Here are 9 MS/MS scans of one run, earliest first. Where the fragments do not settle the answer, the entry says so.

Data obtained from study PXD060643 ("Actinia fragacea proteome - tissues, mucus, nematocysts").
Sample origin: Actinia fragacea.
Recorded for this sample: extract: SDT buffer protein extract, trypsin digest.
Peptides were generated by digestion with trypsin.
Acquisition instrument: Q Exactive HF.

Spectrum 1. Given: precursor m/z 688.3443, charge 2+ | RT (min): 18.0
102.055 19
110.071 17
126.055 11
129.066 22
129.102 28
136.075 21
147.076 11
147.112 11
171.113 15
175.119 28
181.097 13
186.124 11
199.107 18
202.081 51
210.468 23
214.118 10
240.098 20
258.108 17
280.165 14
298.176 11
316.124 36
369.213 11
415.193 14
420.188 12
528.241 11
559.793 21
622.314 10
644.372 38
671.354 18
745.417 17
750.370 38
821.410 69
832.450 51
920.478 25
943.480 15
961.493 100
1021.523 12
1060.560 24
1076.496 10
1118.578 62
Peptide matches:
  EQPTVAGATSTASR (secure, 99%)
Formula: C55H94N18O23; Intensity explained: 37%; Source protein: Plexin domain-containing protein 1-like isoform X1 (LOC116293249, A0A6P8HND1)
Labelled peaks: 175.119 -> y(1) | 622.314 -> y(6) | 750.370 -> y(8) | 821.410 -> y(9) | 920.478 -> y(10) | 1021.523 -> y(11) | 1118.578 -> y(12) | 559.793 -> y(12)++ | 258.108 -> b(2) | 240.098 -> b(2)-H2O | 102.055 -> a(1) | 280.165 -> PTV-H2O internal | 298.176 -> PTV internal | 369.213 -> PTVA internal

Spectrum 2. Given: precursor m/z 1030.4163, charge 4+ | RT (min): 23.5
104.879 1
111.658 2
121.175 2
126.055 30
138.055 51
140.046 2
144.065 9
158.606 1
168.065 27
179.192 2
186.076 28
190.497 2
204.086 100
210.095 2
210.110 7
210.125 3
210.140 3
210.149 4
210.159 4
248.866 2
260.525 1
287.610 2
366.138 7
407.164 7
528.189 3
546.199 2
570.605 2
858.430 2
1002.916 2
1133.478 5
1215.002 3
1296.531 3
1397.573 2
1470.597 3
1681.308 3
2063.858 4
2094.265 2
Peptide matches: unassigned

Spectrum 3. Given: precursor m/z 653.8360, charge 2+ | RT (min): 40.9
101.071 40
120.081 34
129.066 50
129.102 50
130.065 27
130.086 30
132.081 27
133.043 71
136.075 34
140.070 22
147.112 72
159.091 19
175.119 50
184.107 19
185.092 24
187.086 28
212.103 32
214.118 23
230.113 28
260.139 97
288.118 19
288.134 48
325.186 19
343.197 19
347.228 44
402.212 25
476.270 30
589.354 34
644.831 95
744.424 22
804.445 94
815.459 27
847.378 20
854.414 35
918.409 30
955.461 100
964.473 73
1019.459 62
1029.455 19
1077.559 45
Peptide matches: unassigned

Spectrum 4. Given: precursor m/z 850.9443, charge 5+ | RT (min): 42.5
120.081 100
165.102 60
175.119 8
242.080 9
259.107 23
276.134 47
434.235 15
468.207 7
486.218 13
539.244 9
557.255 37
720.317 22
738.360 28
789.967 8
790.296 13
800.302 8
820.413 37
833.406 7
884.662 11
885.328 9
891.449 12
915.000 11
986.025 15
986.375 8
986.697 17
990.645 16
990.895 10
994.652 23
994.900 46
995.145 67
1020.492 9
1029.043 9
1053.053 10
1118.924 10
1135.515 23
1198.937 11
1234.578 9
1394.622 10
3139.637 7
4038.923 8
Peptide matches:
  FQPSC(+57.02)EDSGKYESMQC(+57.02)HGSTGHC(+57.02)WC(+57.02)VDEAGSELTGTR (probable, 90%)
Formula: C172H256N52O65S5; Intensity explained: 37%; Source protein: Neurogenic locus notch homolog protein 1-like isoform X1 (LOC116305499, A0A6P8IW82)
Labelled peaks: 175.119 -> y(1) | 434.235 -> y(4) | 820.413 -> y(8) | 891.449 -> y(9) | 1020.492 -> y(10) | 1135.515 -> y(11) | 1234.578 -> y(12) | 1394.622 -> y(13) | 276.134 -> b(2) | 259.107 -> b(2)-NH3 | 120.081 -> imm F

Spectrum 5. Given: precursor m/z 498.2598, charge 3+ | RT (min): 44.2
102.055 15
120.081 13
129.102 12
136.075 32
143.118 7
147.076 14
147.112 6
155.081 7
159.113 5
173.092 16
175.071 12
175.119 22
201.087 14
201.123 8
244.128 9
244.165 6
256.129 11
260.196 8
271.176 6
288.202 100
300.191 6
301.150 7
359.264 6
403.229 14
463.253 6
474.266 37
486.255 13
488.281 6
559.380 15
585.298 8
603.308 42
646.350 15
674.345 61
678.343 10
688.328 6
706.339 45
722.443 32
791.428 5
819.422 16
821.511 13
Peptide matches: unknown

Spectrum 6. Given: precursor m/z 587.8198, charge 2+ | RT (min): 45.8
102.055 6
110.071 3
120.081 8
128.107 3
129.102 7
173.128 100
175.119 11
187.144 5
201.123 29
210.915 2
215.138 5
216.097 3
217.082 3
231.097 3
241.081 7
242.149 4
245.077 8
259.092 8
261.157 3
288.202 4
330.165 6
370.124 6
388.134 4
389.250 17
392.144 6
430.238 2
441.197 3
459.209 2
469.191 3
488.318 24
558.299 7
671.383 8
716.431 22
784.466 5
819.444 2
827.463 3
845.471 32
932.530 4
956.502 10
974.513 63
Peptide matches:
  SIEEEVVTLR (secure, 98%)
Formula: C50H87N13O19; Intensity explained: 82%; Source protein: Tumor protein D54-like isoform X1 (LOC116290092, A0A6P8H936)
Labelled peaks: 175.119 -> y(1) | 288.202 -> y(2) | 389.250 -> y(3) | 488.318 -> y(4) | 716.431 -> y(6) | 845.471 -> y(7) | 974.513 -> y(8) | 201.123 -> b(2) | 330.165 -> b(3) | 459.209 -> b(4) | 827.463 -> y(7)-H2O | 956.502 -> y(8)-H2O | 441.197 -> b(4)-H2O | 173.128 -> a(2) | 187.144 -> TL-CO internal | 215.138 -> TL internal | 231.097 -> EE-CO internal | 241.081 -> EE-H2O internal | 259.092 -> EE internal | 370.124 -> EEE-H2O internal | 388.134 -> EEE internal | 102.055 -> imm E

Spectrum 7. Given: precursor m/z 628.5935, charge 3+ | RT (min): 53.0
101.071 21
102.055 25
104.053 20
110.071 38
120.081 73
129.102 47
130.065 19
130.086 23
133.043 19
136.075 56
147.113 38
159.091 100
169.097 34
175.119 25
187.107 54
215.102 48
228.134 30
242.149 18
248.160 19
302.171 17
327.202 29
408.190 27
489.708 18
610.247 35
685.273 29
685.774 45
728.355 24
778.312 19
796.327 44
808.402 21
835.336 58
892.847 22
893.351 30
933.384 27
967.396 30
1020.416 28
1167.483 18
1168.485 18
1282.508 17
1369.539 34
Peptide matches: no peptide assigned

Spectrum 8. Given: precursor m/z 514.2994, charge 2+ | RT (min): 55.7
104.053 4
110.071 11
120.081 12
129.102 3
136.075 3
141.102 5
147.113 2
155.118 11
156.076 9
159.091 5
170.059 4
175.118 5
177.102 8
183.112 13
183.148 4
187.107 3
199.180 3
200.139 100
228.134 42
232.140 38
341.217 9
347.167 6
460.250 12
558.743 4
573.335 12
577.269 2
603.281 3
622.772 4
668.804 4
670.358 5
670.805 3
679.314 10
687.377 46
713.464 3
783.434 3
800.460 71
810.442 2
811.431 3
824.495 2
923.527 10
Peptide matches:
  VQLNIANQK (uncertain, 50%)
  VQNLIANQK (outside chance, 5%)
Labelled peaks for the leading candidate: 147.113 -> y(1) | 460.250 -> y(4) | 573.335 -> y(5) | 687.377 -> y(6) | 800.460 -> y(7) | 228.134 -> b(2) | 341.217 -> b(3) | 129.102 -> y(1)-H2O | 783.434 -> y(7)-NH3 | 200.139 -> a(2)

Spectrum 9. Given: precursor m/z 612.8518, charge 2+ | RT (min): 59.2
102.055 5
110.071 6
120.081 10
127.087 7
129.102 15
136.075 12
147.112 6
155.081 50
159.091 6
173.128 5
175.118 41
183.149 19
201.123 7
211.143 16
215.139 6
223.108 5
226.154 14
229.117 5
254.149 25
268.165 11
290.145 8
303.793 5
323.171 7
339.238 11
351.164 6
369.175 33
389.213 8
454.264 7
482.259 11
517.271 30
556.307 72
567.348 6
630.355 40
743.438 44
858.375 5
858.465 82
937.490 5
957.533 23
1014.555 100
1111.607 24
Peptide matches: no confident match